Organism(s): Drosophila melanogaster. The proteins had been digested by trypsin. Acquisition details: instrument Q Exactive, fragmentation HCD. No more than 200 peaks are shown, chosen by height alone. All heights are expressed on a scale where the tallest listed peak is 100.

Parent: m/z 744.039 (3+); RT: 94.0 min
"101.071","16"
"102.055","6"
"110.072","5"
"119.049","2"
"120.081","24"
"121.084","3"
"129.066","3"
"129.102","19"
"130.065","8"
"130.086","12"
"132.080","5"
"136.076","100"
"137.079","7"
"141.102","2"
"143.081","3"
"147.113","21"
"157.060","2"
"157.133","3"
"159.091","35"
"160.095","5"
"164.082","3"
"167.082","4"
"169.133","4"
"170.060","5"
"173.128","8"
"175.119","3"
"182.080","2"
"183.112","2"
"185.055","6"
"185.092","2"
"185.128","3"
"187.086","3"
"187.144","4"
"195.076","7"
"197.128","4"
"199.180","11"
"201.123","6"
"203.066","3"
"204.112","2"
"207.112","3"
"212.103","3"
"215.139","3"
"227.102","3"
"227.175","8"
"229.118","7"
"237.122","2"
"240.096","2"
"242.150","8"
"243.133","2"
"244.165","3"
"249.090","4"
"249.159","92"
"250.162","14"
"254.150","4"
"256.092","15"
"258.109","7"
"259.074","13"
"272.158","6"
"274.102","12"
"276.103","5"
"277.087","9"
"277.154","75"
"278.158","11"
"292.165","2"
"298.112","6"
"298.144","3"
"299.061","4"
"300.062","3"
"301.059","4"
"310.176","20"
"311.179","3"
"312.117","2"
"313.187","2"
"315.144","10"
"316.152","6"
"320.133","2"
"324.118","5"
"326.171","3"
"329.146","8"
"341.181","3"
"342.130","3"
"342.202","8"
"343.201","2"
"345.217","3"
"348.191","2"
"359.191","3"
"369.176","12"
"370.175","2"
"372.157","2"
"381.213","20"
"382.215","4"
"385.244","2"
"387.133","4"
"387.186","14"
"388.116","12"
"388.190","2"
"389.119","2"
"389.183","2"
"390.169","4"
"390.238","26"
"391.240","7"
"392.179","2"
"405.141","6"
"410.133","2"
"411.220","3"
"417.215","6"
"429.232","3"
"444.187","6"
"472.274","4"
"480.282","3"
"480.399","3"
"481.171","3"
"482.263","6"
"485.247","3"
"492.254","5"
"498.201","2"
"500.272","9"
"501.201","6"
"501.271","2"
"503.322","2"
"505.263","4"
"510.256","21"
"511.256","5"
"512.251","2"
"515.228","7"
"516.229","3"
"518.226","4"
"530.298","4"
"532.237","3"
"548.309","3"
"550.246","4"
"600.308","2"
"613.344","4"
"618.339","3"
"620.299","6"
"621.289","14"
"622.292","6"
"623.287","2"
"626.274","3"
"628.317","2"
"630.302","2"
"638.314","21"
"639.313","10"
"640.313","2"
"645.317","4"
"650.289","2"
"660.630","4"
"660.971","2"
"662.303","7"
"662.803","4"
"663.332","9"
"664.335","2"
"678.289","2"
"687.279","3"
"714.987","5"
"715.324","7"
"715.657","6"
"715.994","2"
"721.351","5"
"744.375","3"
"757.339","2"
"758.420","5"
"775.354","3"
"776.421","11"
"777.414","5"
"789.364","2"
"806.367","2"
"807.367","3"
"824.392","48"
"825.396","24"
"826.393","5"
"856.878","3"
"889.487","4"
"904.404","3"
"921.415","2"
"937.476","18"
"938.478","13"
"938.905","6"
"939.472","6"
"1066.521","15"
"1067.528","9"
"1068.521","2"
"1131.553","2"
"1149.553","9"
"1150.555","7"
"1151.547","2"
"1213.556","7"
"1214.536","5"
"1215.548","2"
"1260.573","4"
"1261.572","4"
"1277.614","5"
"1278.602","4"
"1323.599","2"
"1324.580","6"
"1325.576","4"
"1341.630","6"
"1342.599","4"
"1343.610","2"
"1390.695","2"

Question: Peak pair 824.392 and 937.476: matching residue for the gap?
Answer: Observed 113.084, residue mass 113.084, matched to leucine or isoleucine (L/I).

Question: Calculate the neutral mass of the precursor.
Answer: 2229.095 Da, from (m/z − 1.00728) × 3.

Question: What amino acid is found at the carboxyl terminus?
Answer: Lysine, written K.

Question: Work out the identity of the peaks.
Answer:
101.071: immonium Q
102.055: immonium E
129.102: y1-H2O
130.086: y1-NH3
136.076: immonium Y
137.079: immonium Y+i
147.113: y1
157.133: internal-AI-CO
159.091: immonium W
160.095: immonium W+i
185.055: internal-DS-H2O
185.128: internal-AI
199.180: internal-LL-CO
201.123: internal-LD-CO
203.066: internal-DS
215.139: internal-EL-CO
227.175: internal-LL
229.118: internal-LD
240.096: internal-QE-H2O
242.150: internal-IQ
243.133: internal-EL
249.090: internal-M[Oxidation]E-CO
249.159: a2
250.162: a2+i
254.150: internal-SAI-H2O
256.092: internal-DSA-H2O
258.109: internal-QE
259.074: internal-M[Oxidation]E-H2O
272.158: internal-SAI
274.102: internal-DSA
276.103: internal-QM[Oxidation]
277.087: internal-M[Oxidation]E
277.154: b2
278.158: b2+i
292.165: y2-H2O
310.176: y2
311.179: y2+i
313.187: internal-AIQ
315.144: internal-WQ
316.152: internal-LDS
329.146: internal-QEA
342.202: internal-LLD
372.157: internal-M[Oxidation]EL-H2O
381.213: y3
382.215: y3+i
387.133: internal-QM[Oxidation]E-H2O
387.186: internal-LDSA
388.190: internal-LDSA+i
389.183: internal-IQM[Oxidation]
390.169: internal-M[Oxidation]EL
390.238: b3
391.240: b3+i
405.141: internal-QM[Oxidation]E
429.232: internal-LLDS
444.187: internal-WQE
503.322: b4
505.263: internal-YLLD
510.256: y4
511.256: y4+i
515.228: internal-WQEA
516.229: internal-WQEA+i
518.226: internal-IQM[Oxidation]E
620.299: y5-H2O
621.289: y5-NH3
622.292: y5-NH3+i
638.314: y5
639.313: y5+i
640.313: y5+2i
662.303: y10-H2O(2+)
662.803: y10-H2O(2+)+i
776.421: b7
807.367: y6-NH3
824.392: y6
825.396: y6+i
826.393: y6+2i
937.476: y7
938.478: y7+i
1066.521: y8
1067.528: y8+i
1149.553: y9-CH4SO
1150.555: y9-CH4SO+i
1213.556: y9
1277.614: y10-CH4SO
1323.599: y10-H2O
1324.580: y10-NH3
1325.576: y10-NH3+i
1390.695: y11-CH4SO

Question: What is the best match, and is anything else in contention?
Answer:
* LYLLDSAIQM[Oxidation]ELWQEAYK (99%)